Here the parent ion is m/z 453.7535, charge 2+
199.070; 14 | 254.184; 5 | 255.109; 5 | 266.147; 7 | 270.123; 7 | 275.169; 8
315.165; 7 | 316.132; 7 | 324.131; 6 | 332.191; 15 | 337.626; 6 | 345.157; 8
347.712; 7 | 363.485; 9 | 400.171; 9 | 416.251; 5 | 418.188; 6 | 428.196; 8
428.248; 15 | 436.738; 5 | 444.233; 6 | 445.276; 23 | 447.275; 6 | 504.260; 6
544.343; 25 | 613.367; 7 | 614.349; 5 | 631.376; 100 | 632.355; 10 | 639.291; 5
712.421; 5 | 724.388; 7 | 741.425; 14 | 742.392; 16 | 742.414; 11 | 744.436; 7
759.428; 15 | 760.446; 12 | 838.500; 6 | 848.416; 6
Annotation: 631.38 y6; 544.34 y5; 445.28 y4; 742.39 b7-H2O; 759.43 y7; 428.25 y4-NH3; 332.19 y3; 741.43 y7-H2O; 742.41 y7-NH3; 345.16 b3-H2O; 275.17 y2; 315.17 y3-NH3; 613.37 y6-H2O; 614.35 y6-NH3
Leading candidate: FQSVIGQK, 0.99
Modified residues: none; Precursor error: -5.1 ppm; Bonds covered: 6 of 7; From protein: Myo-inositol catabolism protein IolE (iolE, A0A0H3C7Q5); Location: 217-224; Taxon: Caulobacter vibrioides; Peptide ends: one end was not made by the enzyme

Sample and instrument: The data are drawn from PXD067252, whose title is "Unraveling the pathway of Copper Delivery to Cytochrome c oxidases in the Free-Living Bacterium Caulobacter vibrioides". The biological material was derived from Caulobacter vibrioides NA1000. Sample details: strain: NA1000; material: whole cells. Enzyme: trypsin. The mass spectrometer used for acquisition was timsTOF Pro.